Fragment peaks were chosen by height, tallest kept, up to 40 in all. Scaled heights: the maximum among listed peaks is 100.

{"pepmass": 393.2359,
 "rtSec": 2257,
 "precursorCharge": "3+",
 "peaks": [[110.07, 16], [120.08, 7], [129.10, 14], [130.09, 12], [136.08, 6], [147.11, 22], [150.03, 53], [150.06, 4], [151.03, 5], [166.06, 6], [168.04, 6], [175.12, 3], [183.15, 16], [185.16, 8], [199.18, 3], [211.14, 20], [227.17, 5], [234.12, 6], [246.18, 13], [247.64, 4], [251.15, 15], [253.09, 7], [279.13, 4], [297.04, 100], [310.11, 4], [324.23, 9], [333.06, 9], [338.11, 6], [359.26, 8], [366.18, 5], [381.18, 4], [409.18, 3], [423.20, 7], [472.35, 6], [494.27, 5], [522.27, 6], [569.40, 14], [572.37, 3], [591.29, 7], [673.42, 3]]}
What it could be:
1. IHDGVSPIIVK, 0.99
PTMs: none; Elemental formula: C54H92N14O15; Source protein: Ankyrin repeat protein (HMPREF9195_01751, A0AA87NRF4); Residues: 222-232; Precursor neutral mass: 1176.686 Da; Order not shown by the fragments: I1-H2
Assignments:
110.07 → immonium H
129.10 → y_1-H2O
130.09 → y_1-NH3
147.11 → y_1
246.18 → y_2
251.15 → b_2
310.11 → internal HDG
324.23 → internal PII
359.26 → y_3
366.18 → b_3
409.18 → internal HDGV
423.20 → b_4
472.35 → y_4
494.27 → a_5
522.27 → b_5
569.40 → y_5
591.29 → b_6-H2O

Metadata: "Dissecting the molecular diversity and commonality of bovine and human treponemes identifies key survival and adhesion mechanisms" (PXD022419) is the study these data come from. Experimental condition: material: cell pellet. Proteolysis was carried out with trypsin. Measurements were performed with Q Exactive as the instrument.